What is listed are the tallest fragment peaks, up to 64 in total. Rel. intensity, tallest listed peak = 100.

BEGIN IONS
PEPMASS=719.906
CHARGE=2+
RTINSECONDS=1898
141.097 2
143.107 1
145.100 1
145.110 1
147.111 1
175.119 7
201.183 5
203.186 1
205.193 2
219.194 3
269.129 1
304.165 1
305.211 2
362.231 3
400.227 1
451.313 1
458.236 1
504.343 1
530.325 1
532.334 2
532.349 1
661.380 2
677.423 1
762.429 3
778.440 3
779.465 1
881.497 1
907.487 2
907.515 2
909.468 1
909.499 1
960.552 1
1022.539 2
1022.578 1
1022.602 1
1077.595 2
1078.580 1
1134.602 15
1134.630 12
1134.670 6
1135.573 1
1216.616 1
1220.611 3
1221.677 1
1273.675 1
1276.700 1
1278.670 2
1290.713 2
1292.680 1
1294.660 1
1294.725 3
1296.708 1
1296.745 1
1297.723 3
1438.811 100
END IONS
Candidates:
  (itraq8)-GGIETFLIER (fairly high, 90%)
Chemical formula: C58[13C]7H107N16[15N]O19 | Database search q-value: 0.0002 | Neutral mass: 1437.797 Da | Order taken from the database: G2-I3
Fragment annotation:
mz,ion
1438.811,parent
175.119,y1
362.231,b1
762.429,b5
778.440,y6
661.380,b4
907.487,y7
305.211,intact tag
1077.595,y9
532.334,b3
909.499,b6
304.165,y2
1022.578,b7
504.343,a3
881.497,a6
530.325,y4
400.227,y3-NH3

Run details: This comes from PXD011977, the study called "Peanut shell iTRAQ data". Sampled organism(s): Arachis hypogaea. Sample details: run type: fraction series; material: shell; extract: high-pH reversed-phase peptide fraction; itraq channels: mixed treatment conditions. Enzymatic digestion was performed using trypsin. The data come from TripleTOF 5600.